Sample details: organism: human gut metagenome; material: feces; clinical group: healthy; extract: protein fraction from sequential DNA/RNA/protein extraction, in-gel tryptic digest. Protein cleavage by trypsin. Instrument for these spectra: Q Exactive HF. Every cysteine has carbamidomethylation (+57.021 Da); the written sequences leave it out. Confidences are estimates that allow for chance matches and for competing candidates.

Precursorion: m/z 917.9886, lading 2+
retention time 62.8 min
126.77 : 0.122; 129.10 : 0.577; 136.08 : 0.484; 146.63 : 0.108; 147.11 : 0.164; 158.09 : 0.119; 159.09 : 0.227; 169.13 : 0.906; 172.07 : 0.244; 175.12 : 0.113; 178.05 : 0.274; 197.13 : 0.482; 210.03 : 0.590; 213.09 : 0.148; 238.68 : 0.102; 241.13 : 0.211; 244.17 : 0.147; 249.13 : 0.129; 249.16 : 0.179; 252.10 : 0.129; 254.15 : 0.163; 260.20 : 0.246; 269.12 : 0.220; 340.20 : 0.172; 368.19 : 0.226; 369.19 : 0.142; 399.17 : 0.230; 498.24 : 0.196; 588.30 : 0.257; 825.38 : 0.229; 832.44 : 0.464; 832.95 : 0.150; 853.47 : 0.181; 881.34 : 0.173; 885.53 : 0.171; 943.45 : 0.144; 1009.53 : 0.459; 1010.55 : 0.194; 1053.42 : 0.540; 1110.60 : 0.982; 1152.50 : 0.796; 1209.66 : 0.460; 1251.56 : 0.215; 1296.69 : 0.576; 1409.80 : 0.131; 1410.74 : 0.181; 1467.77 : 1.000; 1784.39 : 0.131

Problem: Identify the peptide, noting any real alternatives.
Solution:
- GNPVGNSVTGVYETTVLK (confidence 90%)

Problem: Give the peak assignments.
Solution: 129.10 (y1-H2O), 136.08 (Imm-Y), 147.11 (y1), 172.07 (b2), 241.13 (a3), 252.10 (b3-NH3), 254.15 (PVG internal), 260.20 (y2), 269.12 (b3), 340.20 (a4), 368.19 (b4), 832.44 (y16(2+)), 853.47 (y7), 1110.60 (y10), 1209.66 (y11), 1296.69 (y12), 1410.74 (y13), 1467.77 (y14)

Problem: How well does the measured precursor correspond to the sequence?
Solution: Taking 917.9809 as the calculated m/z, the error equals +8.4 ppm.